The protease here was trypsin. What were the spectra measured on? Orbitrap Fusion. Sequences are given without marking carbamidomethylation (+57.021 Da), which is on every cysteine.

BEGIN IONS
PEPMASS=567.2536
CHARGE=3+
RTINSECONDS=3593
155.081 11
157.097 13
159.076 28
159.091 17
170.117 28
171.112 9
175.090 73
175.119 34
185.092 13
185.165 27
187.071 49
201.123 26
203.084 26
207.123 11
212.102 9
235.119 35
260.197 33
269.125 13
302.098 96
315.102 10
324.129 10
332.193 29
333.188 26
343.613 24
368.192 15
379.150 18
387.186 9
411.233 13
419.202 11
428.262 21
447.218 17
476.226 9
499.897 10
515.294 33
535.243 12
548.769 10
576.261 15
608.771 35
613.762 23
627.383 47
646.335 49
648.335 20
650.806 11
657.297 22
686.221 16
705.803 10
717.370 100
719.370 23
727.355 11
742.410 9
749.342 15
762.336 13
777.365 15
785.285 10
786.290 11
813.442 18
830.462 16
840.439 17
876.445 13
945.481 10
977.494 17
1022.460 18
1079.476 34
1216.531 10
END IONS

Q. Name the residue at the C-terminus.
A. Lysine, symbol K.

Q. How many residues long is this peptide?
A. 15 residues long.

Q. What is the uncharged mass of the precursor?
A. The neutral mass is 1698.739 Da, from (m/z − 1.00728) × 3.

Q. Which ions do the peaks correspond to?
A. 332.193 -> y3 +GQK, 447.218 -> y4 +D, 576.261 -> y5 +E, 762.336 -> y6 +W, 1022.460 -> y8 +PY, 1079.476 -> y9 +G, 1216.531 -> y10 +H, 608.771 -> y10(2+), 657.297 -> y11(2+) +P, 749.342 -> y13(2+) +PS, 499.897 -> y13(3+), 203.084 -> b2 +MA, 175.090 -> a2, 302.098 -> EDG internal, 419.202 -> PSPH internal, 476.226 -> PSPHG internal, 159.091 -> imm(W)

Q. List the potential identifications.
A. MAPSPHGPYWEDGQK
Assignment confidence: secure, 99%
Further peaks fit a co-eluting peptide: CSDEHGVVADPNGVLK, 3+, precursor 566.27. Ions: 260.197 -> y2, 627.383 -> y6, 686.221 -> b6, 742.410 -> y7, 785.285 -> b7, 813.442 -> y8